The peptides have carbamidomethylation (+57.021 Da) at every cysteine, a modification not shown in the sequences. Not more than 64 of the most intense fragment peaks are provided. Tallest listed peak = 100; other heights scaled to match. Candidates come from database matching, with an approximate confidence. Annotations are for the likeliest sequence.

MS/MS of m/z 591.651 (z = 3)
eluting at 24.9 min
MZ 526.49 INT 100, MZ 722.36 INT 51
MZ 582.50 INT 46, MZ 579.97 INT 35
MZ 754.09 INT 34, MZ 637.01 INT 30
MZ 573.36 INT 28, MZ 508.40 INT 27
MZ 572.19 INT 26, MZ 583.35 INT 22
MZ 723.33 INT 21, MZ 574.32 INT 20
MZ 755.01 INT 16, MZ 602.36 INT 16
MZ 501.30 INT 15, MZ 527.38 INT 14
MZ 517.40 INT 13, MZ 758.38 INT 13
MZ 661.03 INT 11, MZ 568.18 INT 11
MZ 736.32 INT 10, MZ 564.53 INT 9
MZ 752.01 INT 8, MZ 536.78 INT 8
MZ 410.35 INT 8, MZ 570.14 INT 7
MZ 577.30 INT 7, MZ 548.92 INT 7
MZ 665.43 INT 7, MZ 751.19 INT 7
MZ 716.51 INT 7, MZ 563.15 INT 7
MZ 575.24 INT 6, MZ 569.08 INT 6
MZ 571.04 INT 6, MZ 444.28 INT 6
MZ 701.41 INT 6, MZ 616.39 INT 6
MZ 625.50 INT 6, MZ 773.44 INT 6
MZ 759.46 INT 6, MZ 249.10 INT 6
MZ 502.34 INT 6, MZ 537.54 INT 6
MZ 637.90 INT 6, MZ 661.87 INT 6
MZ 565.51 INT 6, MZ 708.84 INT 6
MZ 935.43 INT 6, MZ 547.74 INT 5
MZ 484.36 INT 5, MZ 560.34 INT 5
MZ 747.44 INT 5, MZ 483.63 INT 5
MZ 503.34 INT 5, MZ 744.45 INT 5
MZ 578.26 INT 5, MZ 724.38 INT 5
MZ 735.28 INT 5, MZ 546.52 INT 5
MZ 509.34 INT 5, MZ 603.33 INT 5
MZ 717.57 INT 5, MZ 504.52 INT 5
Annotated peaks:
444.28  y4
501.30  y5 +G
602.36  y6 +T
701.41  y7 +V
758.38  y8 +G
526.49  y11^2 +PPV
722.36  b8
410.35  b9^2 +P
508.40  b11^2 +PV
536.78  b12^2 +G
637.01  b14^2 +VT
665.43  b15^2 +G
517.40  y11-H2O^2
502.34  y5+i
603.33  y6+i
723.33  b8+i
759.46  y8+i
Best candidate: GGRPGPAEPPVGVTGTAPR [almost certain]
Modifications: none; Chemical formula: C76H125N25O24; Bonds covered: 7 of 18; Protein match: GYF domain-containing protein (CHLRE_04g225350v5, A0A2K3DUJ0); Protein positions: 1066-1084; Precursor neutral mass: 1771.931 Da; Residues the ladder does not order: G1-E8, P10-V11, T16-R19

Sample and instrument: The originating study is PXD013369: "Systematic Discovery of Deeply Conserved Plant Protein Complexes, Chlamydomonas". Sample organism: Chlamydomonas reinhardtii. Proteins were subjected to digestion with trypsin. Note that fragmentation was by CID. Fragment m/z values are accurate only to about 0.5.